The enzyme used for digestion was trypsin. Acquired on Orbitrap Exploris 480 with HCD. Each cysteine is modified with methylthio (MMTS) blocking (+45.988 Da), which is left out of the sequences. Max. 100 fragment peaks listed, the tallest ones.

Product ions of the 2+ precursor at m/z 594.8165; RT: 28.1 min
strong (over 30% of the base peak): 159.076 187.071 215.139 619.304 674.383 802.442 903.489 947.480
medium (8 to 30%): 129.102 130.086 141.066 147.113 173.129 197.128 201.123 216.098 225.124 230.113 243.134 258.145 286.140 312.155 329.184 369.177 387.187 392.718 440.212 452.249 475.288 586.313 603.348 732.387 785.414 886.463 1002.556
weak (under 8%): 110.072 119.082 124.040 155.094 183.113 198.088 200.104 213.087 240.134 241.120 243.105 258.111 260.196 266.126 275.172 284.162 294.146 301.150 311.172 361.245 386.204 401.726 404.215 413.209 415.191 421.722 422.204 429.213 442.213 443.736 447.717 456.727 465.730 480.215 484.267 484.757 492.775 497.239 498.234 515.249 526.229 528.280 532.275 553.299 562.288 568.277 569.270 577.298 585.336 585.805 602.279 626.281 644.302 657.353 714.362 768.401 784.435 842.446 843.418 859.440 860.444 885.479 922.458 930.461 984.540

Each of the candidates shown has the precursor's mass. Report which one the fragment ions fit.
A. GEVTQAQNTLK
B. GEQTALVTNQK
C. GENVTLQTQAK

Answer: A (GEVTQAQNTLK).

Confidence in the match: near certain
Labelled peaks: 129.102 [y1-H2O+], 130.086 [y1-NH3+], 147.113 [y1+], 159.076 [a2+], 173.129 [internal VT-CO], 183.113 [internal VT-H2O], 187.071 [b2+], 197.128 [internal TL-H2O], 198.088 [internal NT-H2O], 200.104 [internal QA], 201.123 [internal VT], 215.139 [internal TL], 216.098 [internal NT], 230.113 [internal TQ], 258.145 [a3+], 260.196 [y2+], 286.140 [b3+], 301.150 [internal TQA], 329.184 [y6-NH3++], 361.245 [y3+], 369.177 [b4-H2O+], 387.187 [b4+], 392.718 [y7-H2O++], 401.726 [y7++], 415.191 [internal AQNT], 443.736 [y8-NH3++], 452.249 [y8++], 475.288 [y4+], 492.775 [y9-H2O++], 497.239 [b5-H2O+], 515.249 [b5+], 568.277 [b6-H2O+], 585.336 [y5-H2O+], 585.805 [precursor-H2O++], 603.348 [y5+], 657.353 [y6-NH3+], 674.383 [y6+], 784.435 [y7-H2O+], 785.414 [y7-NH3+], 802.442 [y7+], 885.479 [y8-H2O+], 886.463 [y8-NH3+], 903.489 [y8+], 984.540 [y9-H2O+], 1002.556 [y9+]